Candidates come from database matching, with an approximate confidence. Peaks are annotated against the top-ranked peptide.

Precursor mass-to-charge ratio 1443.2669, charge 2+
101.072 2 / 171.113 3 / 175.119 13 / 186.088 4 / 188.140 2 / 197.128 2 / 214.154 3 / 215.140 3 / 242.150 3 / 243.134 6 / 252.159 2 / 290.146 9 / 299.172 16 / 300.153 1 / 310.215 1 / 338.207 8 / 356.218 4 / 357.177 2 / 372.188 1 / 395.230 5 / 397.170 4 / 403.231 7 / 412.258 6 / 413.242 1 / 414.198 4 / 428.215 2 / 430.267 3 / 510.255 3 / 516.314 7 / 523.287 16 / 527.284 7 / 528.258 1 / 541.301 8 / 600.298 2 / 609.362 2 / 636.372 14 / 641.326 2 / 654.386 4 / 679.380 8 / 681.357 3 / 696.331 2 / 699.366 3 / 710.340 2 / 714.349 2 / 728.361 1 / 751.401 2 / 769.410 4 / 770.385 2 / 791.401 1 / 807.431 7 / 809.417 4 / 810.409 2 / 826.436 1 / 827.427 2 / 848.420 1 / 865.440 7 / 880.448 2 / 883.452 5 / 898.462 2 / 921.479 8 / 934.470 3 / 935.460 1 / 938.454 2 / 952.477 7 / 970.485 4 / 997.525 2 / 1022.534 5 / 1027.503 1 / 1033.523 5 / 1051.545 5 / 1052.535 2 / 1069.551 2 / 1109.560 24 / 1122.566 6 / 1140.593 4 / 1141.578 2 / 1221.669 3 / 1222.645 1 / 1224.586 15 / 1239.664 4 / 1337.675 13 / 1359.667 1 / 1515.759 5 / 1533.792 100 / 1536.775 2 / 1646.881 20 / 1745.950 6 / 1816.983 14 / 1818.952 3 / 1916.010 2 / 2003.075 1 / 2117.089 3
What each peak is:
175.12	y1
290.15	y2
403.23	y3
516.31	y4
679.38	y5
807.43	y6
921.48	y7
1022.53	y8
1109.56	y9
1224.59	y10
1337.68	y11
1533.79	y13
1646.88	y14
1745.95	y15
1816.98	y16
2003.08	y18
243.13	b2
356.22	b3
413.24	b4
541.30	b5
654.39	b6
769.41	b7
826.44	b8
883.45	b9
970.49	b10
1069.55	b11
1140.59	b12
1239.66	b13
338.21	b3-H2O
395.23	b4-H2O
523.29	b5-H2O
636.37	b6-H2O
751.40	b7-H2O
865.44	b9-H2O
952.48	b10-H2O
1051.55	b11-H2O
1052.54	b11-NH3
1222.65	b13-NH3
215.14	a2
171.11	internal LG
186.09	internal GQ
197.13	internal PV
214.15	internal QL-CO
242.15	internal QL
299.17	internal LGQ
310.22	internal VLP
357.18	internal QLD
412.26	internal ILGQ
414.20	internal GQLD
101.07	imm. Q
ID: Q[+0.9840]ILGQLDGGSVAVLPVIDSTNQYLLDR
Certainty: confident, 99%
Chemical formula: C127H209N33O43; Calculated mass: 2884.5182 Da; Bond coverage: 24 of 26; Protein match: Bifunctional ligase/repressor BirA (birA, P06709); Neutral mass: 2884.519 Da

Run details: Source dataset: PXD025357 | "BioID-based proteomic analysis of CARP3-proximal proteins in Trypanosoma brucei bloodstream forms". Species of origin: Trypanosoma brucei. Cleavage enzyme: trypsin. Source instrument: Q Exactive. Fragment peaks have been charge-reduced to 1+ wherever their charge could be determined.